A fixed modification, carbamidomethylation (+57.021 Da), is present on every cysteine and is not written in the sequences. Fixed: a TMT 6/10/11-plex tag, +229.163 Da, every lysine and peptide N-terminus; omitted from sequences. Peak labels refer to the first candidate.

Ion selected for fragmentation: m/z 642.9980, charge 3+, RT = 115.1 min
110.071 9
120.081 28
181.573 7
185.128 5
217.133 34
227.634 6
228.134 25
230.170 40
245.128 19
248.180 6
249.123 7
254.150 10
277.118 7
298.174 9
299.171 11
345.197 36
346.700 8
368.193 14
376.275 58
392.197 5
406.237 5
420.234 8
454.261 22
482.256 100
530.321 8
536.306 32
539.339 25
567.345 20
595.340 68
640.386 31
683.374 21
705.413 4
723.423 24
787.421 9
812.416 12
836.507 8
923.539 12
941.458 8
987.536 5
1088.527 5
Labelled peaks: y1 = 376.275; y2 = 536.306; y3 = 683.374; y4 = 812.416; y5 = 941.458; y6 = 1088.527; b1 = 345.197; b2 = 482.256; b3 = 595.340; b3++ = 298.174; b4++ = 346.700; b5++ = 420.234; a2 = 454.261; a3 = 567.345; int(PF-CO) = 217.133; int(PF) = 245.128; int(FE-CO) = 249.123; int(FE) = 277.118; int(PFF) = 392.197; imm H = 110.071; imm F = 120.081; intact tag = 230.170
Best match: DHIPFFEEFCK
How sure: very high
Mods: only the fixed ones
Precursor mass error: -1.5 ppm
Explained intensity: 72%
Protein: Serine incorporator 5 (Serinc5, Q8BHJ6)
Residues: 64-74
Measured neutral mass: 1925.972 Da

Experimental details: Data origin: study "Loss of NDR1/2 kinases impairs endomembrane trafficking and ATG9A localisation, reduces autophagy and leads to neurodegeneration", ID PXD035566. The origin of the sample is Mus musculus. Experimental condition: strain: C57BL/6J background; material: hippocampus; time: postnatal day 20; extract: total proteome (phospho-enrichment flow-through), high-pH reversed-phase fraction; tmt mix: 5 control and 5 Ndr1/2 double knockout hippocampi; fraction: high-pH fraction 4. The digesting enzyme was trypsin. Spectra were acquired by HCD fragmentation; the instrument was Orbitrap Eclipse.